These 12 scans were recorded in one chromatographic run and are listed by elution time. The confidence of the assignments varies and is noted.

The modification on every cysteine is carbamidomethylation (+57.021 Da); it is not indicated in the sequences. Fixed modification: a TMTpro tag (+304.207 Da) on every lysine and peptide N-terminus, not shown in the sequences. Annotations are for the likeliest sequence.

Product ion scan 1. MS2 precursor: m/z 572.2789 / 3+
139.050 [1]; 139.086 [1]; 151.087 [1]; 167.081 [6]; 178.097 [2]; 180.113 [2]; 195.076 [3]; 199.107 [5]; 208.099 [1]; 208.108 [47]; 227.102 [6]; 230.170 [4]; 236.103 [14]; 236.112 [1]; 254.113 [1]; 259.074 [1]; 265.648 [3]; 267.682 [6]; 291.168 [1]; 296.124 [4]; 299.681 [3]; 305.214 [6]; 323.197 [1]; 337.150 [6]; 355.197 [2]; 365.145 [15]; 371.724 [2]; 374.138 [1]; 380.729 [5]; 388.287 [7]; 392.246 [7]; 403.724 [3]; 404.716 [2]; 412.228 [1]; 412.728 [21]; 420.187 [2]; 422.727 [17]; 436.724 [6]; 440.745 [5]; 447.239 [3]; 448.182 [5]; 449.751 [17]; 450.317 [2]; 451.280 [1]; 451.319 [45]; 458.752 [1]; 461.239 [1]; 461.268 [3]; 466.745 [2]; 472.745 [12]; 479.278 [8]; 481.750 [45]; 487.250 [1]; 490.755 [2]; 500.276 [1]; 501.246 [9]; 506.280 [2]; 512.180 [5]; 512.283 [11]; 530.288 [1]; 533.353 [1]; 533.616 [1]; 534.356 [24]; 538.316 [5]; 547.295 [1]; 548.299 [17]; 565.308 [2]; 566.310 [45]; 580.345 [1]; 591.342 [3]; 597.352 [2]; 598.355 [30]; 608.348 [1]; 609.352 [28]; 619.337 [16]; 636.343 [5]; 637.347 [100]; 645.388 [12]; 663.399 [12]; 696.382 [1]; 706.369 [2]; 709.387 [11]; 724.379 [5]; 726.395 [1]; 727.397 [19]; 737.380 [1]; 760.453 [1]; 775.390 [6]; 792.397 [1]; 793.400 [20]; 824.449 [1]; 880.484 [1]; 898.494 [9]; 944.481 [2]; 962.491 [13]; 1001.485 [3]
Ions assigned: 637.347 b4; 451.319 y1; 566.310 b3; 598.355 y2; 609.352 a4; 534.356 y2-CH4SO; 412.728 y4^2; 793.400 b6-H3PO4; 727.397 y3; 548.299 b3-H2O; 619.337 b4-H2O; 663.399 y3-CH4SO; 709.387 y3-H2O; 479.278 b2; 392.246 b1; 267.682 y2-CH4SO^2; 227.102 int PE; 305.214 tag ion; 199.107 int PE-CO; 538.316 a3; 724.379 b5; 380.729 y4-CH4SO^2; 299.681 y2^2; 461.268 b2-H2O; 447.239 y5-H3PO4^2; 403.724 y4-H2O^2; 706.369 b5-H2O; 490.755 y6-H3PO4^2; 355.197 y3-H2O^2; 824.449 y4; 374.138 int PEM(+15.99); 696.382 a5; 760.453 y4-CH4SO; 291.168 y2-NH3^2; 580.345 y2-H2O; 451.280 a2
Top hit: SSSASS(+79.97)PEM(+15.99)K (near certain)
PTMs: phosphorylation on S6 and oxidation on M9 | Protein match: Serine/arginine repetitive matrix protein 2 (SRRM2, Q9UQ35) | Species: Homo sapiens

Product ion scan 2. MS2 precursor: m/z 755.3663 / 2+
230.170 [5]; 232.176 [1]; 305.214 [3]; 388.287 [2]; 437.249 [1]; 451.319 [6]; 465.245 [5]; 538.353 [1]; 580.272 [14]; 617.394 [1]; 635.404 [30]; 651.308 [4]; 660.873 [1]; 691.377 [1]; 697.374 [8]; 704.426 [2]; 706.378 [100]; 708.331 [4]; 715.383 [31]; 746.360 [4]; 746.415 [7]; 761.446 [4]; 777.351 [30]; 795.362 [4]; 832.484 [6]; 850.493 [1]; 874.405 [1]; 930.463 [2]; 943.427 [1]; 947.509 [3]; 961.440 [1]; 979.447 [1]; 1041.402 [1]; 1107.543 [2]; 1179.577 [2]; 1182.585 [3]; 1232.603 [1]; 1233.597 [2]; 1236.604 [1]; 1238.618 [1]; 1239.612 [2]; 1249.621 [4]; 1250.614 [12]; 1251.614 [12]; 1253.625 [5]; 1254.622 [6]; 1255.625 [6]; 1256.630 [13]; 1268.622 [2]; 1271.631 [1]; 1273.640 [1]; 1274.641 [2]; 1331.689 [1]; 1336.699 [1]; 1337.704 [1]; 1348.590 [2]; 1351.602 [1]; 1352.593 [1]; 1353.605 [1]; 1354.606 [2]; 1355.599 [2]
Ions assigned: 706.378 p-H3PO4^2; 777.351 b5-H3PO4; 635.404 y3; 580.272 b2; 832.484 y6-H3PO4; 451.319 y1; 465.245 b1; 761.446 y5-H3PO4; 651.308 b3; 708.331 b4; 746.360 p-H2O^2; 305.214 tag ion; 947.509 y7-H3PO4; 704.426 y4-H3PO4; 930.463 y6; 874.405 b6-H3PO4; 961.440 b7-H3PO4; 1041.402 b7-H2O; 538.353 y2; 617.394 y3-H2O; 437.249 a1
Top hit: CDAGS(+79.97)PSK (near certain)
PTMs: phosphorylation on S5 | Protein match: Zinc finger BED domain-containing protein 4 (ZBED4, O75132) | Species: Homo sapiens

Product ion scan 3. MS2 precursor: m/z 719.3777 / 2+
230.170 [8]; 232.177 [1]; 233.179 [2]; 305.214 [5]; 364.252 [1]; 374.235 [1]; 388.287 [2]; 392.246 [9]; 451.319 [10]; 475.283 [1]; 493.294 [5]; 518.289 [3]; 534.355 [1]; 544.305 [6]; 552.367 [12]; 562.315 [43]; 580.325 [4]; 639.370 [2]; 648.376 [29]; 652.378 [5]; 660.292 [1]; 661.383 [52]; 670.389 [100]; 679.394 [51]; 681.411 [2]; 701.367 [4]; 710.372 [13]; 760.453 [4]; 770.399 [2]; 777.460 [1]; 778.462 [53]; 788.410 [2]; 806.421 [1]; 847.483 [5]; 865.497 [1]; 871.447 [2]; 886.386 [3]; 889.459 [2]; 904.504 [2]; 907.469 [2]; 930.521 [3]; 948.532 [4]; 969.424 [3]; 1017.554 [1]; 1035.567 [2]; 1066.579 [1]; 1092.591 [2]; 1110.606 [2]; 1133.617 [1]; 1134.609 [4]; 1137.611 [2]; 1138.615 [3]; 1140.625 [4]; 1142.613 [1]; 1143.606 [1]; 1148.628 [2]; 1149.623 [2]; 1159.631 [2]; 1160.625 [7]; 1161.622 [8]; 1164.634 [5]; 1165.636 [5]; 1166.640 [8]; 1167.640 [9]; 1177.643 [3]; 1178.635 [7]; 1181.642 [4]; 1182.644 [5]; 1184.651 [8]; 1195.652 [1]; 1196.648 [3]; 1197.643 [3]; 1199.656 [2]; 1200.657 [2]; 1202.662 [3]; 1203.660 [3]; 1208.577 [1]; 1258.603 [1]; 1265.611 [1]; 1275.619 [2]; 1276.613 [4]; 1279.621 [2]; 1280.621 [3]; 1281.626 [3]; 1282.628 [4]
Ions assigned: 670.389 p-H3PO4^2; 778.462 y4; 562.315 b3-H3PO4; 710.372 p-H2O^2; 552.367 y2; 451.319 y1; 392.246 b1; 305.214 tag ion; 493.294 b2; 847.483 y5-H3PO4; 948.532 y6-H3PO4; 760.453 y4-H2O; 969.424 b6-H2O; 886.386 b5; 788.410 b5-H3PO4; 681.411 y3; 889.459 b6-H3PO4; 364.252 a1; 475.283 b2-H2O; 660.292 b3; 534.355 y2-H2O
Top hit: STS(+79.97)PETK (near certain)
PTMs: phosphorylation on S3 | Protein match: Rho GTPase-activating protein 21 (ARHGAP21, Q5T5U3) | Species: Homo sapiens

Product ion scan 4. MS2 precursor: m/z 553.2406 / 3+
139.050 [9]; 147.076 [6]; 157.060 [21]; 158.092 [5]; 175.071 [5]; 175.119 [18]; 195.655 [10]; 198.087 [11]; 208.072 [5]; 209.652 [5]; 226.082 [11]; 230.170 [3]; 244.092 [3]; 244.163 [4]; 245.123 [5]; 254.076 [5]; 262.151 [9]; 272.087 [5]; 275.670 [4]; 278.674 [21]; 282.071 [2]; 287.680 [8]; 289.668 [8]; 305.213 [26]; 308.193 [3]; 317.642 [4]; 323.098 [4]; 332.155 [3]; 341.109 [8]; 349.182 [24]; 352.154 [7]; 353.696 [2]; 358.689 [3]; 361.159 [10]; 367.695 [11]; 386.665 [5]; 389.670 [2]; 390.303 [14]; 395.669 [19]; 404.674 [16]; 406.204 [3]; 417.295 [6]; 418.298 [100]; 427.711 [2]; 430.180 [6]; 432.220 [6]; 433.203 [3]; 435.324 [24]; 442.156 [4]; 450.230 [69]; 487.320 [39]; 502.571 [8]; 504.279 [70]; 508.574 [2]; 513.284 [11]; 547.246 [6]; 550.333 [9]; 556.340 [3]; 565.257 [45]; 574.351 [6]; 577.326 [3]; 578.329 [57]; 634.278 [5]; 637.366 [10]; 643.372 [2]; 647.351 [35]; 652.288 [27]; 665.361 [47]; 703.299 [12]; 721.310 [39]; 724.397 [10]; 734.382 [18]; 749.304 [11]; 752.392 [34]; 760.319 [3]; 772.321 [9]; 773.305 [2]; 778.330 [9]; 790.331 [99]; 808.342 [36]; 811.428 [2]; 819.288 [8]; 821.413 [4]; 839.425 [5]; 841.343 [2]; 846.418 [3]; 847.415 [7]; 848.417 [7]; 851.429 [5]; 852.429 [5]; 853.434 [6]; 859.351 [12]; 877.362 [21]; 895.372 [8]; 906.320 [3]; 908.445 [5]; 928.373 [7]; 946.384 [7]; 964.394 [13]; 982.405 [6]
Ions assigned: 418.298 b1; 450.230 y4; 578.329 b2; 665.361 b3; 565.257 y5; 721.310 y7-H3PO4; 808.342 y8-H3PO4; 647.351 b3-H2O; 752.392 b4; 652.288 y6; 305.213 tag ion; 349.182 y3; 157.060 int SS-H2O; 175.119 y1; 734.382 b4-H2O; 404.674 y8-H3PO4^2; 390.303 a1; 637.366 a3; 361.159 y7-H3PO4^2; 724.397 a4; 550.333 a2; 262.151 y2; 819.288 y7; 895.372 y9-H3PO4; 147.076 int SS-CO; 982.405 y10-H3PO4; 432.220 y4-H2O; 634.278 y6-H2O; 839.425 b5; 245.123 y2-NH3; 158.092 y1-NH3; 175.071 int SS; 908.445 b6-H3PO4; 821.413 b5-H2O; 317.642 y6-H2O^2; 906.320 y8; 332.155 y3-NH3; 433.203 y4-NH3; 811.428 a5
Top hit: LCSSSS(+79.97)SDTSSR (very likely); alternatively LCSSSSS(+79.97)DTSSR (long shot)
PTMs: phosphorylation on S6 | Protein match: Zinc finger C3HC-type protein 1 (ZC3HC1, Q86WB0) | Species: Homo sapiens

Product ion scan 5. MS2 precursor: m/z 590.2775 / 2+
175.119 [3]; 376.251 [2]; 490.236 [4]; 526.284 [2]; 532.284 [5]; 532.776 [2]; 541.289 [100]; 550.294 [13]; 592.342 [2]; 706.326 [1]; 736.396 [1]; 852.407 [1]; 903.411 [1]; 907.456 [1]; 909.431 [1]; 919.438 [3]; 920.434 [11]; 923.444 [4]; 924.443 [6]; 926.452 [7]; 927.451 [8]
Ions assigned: 541.289 p-H3PO4^2; 490.236 y5; 175.119 y1; 592.342 b3-H3PO4; 376.251 b1; 706.326 y7-H3PO4; 907.456 b7-H3PO4; 736.396 b5-H3PO4
Top hit: AFS(+79.97)GSGNR (very likely)
PTMs: phosphorylation on S3 | Protein match: Ubiquitin recognition factor in ER-associated degradation protein 1 (UFD1, Q92890) | Species: Homo sapiens

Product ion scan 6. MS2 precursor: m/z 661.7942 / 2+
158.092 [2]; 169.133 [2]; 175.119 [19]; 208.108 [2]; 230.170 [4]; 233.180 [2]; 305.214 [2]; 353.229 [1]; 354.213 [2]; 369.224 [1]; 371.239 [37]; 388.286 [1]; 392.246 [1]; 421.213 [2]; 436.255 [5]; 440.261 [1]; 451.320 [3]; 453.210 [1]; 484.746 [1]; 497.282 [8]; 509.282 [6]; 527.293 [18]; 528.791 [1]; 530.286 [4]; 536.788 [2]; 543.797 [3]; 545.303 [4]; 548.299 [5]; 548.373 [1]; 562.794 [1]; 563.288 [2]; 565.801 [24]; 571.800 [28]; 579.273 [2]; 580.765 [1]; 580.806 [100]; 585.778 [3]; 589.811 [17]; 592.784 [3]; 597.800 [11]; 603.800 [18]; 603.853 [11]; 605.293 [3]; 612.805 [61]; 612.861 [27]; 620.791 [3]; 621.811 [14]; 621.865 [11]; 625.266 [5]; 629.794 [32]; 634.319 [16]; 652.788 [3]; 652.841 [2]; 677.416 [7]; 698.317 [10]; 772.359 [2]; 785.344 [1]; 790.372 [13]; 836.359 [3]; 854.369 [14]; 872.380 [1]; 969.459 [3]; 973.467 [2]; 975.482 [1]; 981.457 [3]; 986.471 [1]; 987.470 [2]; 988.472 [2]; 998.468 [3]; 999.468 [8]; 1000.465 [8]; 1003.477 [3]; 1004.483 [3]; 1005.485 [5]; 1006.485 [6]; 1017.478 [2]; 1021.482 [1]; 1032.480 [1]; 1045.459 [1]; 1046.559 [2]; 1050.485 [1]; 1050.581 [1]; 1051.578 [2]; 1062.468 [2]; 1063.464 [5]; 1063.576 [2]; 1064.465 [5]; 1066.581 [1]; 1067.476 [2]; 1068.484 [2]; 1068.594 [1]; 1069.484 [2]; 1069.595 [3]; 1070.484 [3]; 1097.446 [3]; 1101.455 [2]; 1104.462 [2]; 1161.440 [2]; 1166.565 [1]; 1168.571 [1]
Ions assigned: 612.805 p-H3PO4^2; 371.239 y3; 629.794 p-CH4SO^2; 175.119 y1; 527.293 y5-H3PO4; 634.319 b3-CH4SO; 854.369 b5-H3PO4; 698.317 b3; 436.255 b1; 625.266 y5; 652.788 p-H2O^2; 354.213 y3-NH3; 305.214 tag ion; 158.092 y1-NH3; 353.229 y3-H2O; 785.344 b4; 440.261 y4-H3PO4; 1050.485 b7-H3PO4
Top hit: MM(+15.99)DSS(+79.97)PVR (very likely)
PTMs: oxidation on M2 and phosphorylation on S5 | Protein match: Tyrosine-protein phosphatase non-receptor type 21 (PTPN21, Q16825) | Species: Homo sapiens

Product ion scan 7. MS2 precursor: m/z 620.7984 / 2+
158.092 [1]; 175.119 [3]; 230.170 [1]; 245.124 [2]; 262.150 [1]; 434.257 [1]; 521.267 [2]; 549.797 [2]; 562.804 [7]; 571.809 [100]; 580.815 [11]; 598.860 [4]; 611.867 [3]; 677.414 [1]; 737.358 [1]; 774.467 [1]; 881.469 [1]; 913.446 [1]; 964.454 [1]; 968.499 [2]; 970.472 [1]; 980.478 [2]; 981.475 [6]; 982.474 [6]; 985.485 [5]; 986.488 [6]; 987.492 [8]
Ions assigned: 571.809 p-H3PO4^2; 175.119 y1; 521.267 y5; 968.499 b7-H3PO4; 245.124 y2-NH3; 881.469 b6-H3PO4; 737.358 y7-H3PO4; 158.092 y1-NH3; 262.150 y2
Top hit: TFS(+79.97)TSASR (likely); alternatively T(+79.97)FSTSASR (long shot)
Protein match: Sacsin (SACS, Q9NZJ4) | Species: Homo sapiens

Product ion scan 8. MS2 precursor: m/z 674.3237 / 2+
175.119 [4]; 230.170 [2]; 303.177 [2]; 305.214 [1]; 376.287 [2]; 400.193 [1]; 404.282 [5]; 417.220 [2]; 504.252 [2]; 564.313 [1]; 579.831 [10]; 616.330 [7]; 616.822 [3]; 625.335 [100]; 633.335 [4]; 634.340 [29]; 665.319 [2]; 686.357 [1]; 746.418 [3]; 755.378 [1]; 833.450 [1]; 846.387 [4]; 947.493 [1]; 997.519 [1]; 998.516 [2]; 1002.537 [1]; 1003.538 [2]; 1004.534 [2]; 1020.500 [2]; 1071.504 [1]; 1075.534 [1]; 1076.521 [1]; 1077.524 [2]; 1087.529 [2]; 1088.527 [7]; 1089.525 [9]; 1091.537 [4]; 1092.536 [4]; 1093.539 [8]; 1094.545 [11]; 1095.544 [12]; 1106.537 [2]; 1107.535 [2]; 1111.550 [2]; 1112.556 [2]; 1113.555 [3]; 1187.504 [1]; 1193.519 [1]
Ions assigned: 625.335 p-H3PO4^2; 404.282 b1; 175.119 y1; 633.335 b3-H3PO4; 846.387 y7-H3PO4; 746.418 b4-H3PO4; 504.252 y4; 665.319 p-H2O^2; 303.177 y2; 376.287 a1; 417.220 y3; 564.313 b2; 686.357 y6-H3PO4; 833.450 b5-H3PO4; 305.214 tag ion; 947.493 b6-H3PO4; 400.193 y3-NH3
Top hit: VCS(+79.97)LSNQR (near certain)
PTMs: phosphorylation on S3 | Protein match: Protein ITPRID2 (ITPRID2, P28290) | Species: Homo sapiens

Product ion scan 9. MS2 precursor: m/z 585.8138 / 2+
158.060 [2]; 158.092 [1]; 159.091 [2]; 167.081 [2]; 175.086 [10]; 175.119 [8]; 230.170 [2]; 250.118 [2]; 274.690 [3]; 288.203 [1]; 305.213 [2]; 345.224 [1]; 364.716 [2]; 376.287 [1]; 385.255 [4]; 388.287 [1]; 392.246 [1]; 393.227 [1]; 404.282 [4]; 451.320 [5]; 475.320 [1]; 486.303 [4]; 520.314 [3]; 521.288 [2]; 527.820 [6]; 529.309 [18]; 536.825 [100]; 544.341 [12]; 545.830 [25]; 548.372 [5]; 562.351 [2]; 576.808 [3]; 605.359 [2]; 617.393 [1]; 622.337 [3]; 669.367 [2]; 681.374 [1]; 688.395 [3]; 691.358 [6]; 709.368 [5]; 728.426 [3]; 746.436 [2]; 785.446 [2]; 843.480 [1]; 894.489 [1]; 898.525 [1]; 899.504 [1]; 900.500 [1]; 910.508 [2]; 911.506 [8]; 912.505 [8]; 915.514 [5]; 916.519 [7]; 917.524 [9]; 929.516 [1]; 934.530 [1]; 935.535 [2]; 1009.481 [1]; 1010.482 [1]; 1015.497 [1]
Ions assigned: 536.825 p-H3PO4^2; 529.309 y5; 544.341 b3-H3PO4; 175.119 y1; 404.282 b1; 728.426 b5-H3PO4; 576.808 p-H2O^2; 785.446 b6-H3PO4; 305.213 tag ion; 669.367 y7-H3PO4; 158.092 y1-NH3; 345.224 y3; 475.320 b2; 376.287 a1; 898.525 b7-H3PO4; 288.203 y2
Top hit: VAS(+79.97)PSGLR (near certain)
PTMs: phosphorylation on S3 | Protein match: ATP-sensitive inward rectifier potassium channel 10 (KCNJ10, P78508) | Species: Homo sapiens

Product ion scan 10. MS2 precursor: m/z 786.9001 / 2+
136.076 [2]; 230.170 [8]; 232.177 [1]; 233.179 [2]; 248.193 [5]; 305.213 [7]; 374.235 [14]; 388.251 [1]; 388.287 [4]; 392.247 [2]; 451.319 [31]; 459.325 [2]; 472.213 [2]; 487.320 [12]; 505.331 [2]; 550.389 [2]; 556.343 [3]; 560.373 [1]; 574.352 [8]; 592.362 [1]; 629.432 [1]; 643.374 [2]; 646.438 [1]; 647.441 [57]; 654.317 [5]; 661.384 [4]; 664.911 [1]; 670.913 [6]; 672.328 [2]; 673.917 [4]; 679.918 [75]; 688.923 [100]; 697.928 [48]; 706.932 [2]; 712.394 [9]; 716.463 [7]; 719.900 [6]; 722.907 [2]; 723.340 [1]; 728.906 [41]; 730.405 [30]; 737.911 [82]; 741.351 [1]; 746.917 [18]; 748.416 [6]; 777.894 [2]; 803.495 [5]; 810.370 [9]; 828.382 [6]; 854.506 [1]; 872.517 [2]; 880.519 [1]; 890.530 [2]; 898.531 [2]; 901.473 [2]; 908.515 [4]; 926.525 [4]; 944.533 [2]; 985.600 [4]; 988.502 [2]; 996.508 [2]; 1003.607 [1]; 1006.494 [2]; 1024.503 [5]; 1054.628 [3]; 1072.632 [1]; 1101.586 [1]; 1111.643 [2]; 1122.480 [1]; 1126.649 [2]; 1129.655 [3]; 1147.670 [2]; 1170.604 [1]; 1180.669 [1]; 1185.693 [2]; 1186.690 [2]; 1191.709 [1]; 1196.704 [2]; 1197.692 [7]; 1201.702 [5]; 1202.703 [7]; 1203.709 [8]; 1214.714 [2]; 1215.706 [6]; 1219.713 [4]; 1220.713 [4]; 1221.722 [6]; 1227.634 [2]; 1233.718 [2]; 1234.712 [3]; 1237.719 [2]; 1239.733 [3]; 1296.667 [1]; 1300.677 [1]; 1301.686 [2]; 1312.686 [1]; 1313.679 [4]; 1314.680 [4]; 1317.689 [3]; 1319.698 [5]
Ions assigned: 737.911 p-H3PO4^2; 647.441 y3; 451.319 y1; 487.320 b2-H3PO4; 574.352 b3-H3PO4; 716.463 y4-H3PO4; 305.213 tag ion; 828.382 b5-H3PO4; 803.495 y5-H3PO4; 1024.503 b7-H3PO4; 654.317 b3-H2O; 661.384 b4-H3PO4; 777.894 p-H2O^2; 890.530 y6-H3PO4; 901.473 y5; 550.389 y2; 672.328 b3; 988.502 y6; 472.213 b1; 1003.607 y7-H3PO4; 741.351 b4-H2O; 1101.586 y7; 1122.480 b7; 629.432 y3-H2O
Top hit: S(+79.97)LSSS(+79.97)PVK (near certain)
PTMs: phosphorylation on S1 and phosphorylation on S5 | Protein match: Cdc42 effector protein 4 (CDC42EP4, Q9H3Q1) | Species: Homo sapiens

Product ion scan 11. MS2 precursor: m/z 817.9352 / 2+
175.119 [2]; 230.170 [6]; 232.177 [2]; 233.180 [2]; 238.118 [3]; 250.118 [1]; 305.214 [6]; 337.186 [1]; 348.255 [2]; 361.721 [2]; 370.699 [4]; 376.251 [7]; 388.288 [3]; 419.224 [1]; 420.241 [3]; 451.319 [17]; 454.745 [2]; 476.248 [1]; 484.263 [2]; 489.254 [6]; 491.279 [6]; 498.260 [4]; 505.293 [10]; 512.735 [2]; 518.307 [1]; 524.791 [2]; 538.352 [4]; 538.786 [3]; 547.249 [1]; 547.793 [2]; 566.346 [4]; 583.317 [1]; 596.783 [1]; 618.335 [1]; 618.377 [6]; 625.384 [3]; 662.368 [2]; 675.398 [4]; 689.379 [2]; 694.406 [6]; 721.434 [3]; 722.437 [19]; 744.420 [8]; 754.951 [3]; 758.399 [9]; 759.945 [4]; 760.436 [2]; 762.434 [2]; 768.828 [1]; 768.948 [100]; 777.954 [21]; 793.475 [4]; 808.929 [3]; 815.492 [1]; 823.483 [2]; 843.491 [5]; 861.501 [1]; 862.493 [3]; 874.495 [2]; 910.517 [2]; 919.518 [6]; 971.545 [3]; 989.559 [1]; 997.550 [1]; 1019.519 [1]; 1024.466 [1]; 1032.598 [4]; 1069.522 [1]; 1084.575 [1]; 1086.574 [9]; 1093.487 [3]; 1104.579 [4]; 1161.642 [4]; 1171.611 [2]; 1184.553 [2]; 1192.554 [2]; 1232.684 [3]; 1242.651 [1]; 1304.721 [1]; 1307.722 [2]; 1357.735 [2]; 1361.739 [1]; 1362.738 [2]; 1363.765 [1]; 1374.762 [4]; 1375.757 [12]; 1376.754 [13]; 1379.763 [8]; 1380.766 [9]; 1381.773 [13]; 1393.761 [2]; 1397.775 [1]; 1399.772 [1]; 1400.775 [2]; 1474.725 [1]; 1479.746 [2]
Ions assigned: 768.948 p-H3PO4^2; 451.319 y1; 505.293 b2; 1086.574 b8-H3PO4; 744.420 b5-H3PO4; 376.251 b1; 305.214 tag ion; 919.518 y6-H3PO4; 694.406 y3; 618.377 b3; 843.491 b6-H3PO4; 675.398 b4; 1161.642 y8-H3PO4; 566.346 y2; 793.475 y4; 1032.598 y7-H3PO4; 808.929 p-H2O^2; 862.493 y5-H3PO4; 971.545 b7-H3PO4; 1184.553 b8; 348.255 a1; 1069.522 b7
Top hit: AELGS(+79.97)VQDK (near certain)
PTMs: phosphorylation on S5 | Protein match: Ankyrin repeat domain-containing protein 6 (ANKRD6, Q9Y2G4) | Species: Homo sapiens

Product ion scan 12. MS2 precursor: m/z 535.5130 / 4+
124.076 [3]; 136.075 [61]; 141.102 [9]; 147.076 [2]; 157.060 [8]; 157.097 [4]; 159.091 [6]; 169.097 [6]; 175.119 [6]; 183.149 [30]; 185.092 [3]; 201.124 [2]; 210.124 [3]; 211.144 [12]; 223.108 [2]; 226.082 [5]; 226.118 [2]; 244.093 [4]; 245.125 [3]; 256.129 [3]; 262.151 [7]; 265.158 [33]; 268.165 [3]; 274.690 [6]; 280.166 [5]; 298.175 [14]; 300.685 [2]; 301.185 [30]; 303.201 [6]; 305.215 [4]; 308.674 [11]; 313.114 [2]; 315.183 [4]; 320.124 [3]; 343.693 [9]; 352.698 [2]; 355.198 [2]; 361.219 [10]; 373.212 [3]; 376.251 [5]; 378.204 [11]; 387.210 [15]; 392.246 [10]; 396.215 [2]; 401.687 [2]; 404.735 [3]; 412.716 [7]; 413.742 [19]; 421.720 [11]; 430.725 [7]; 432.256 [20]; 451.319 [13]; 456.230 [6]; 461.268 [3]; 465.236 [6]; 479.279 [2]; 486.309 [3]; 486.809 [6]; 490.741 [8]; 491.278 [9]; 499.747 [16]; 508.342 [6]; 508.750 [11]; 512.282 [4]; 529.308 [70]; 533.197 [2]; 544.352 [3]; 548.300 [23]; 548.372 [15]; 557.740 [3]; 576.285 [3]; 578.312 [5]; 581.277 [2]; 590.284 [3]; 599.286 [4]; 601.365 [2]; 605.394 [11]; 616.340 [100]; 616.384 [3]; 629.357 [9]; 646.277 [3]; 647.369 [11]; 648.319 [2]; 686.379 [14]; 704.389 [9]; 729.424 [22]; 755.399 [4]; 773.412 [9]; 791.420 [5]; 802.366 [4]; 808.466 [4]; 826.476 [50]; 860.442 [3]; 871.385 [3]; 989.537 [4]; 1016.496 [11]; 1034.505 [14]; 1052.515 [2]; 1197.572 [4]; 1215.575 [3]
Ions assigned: 616.340 y6; 529.308 y5; 136.075 immonium Y; 826.476 y8; 265.158 y5^2; 183.149 int PI-CO; 548.300 b3-H3PO4; 729.424 y7; 432.256 y4; 413.742 y8^2; 298.175 int PIS; 211.144 int PI; 647.369 b4-H3PO4; 308.674 y6^2; 361.219 y3; 392.246 b1; 704.389 b5-H3PO4; 141.102 int PA-CO; 262.151 y2; 169.097 int PA; 175.119 y1; 791.420 b6-H3PO4; 280.166 int PIS-H2O; 157.097 int VG; 802.366 b5; 305.215 tag ion; 808.466 y8-H2O; 989.537 y9; 512.282 y5-NH3; 185.092 int SP; 646.277 b3; 404.735 y8-H2O^2; 461.268 b2-H2O; 268.165 int PAV; 1215.575 b10-H3PO4; 256.129 int SPA; 871.385 b6-H2O; 245.125 y2-NH3; 355.198 int SPAV; 201.124 int IS; 479.279 b2; 1052.515 b9-H3PO4
Top hit: SSS(+79.97)VGSSSSYPISPAVSR (very likely); alternatively SS(+79.97)SVGSSSSYPISPAVSR (long shot)
PTMs: phosphorylation on S3 | Protein match: Plectin (PLEC, Q15149) | Species: Homo sapiens

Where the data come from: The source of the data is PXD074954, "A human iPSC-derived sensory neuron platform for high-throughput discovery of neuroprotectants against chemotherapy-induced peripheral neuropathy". Sample organism: Homo sapiens. The study builds a human iPSC-derived sensory neuron model of paclitaxel-induced axon degeneration and screens kinase inhibitors for neuroprotection, identifying STE20 kinases (MAP4K4, MINK1, TNIK) as targets. This dataset holds the 24 high-pH reversed-phase fractions of one TMTpro 18plex phosphoproteome multiplex, in which the compared conditions are mixed within each run. Sample details: run type: fraction series; extract: Fe-NTA phosphopeptide enrichment; fraction: 14. The digest was prepared with trypsin. The instrument in this experiment was Orbitrap Ascend; ions were fragmented by HCD.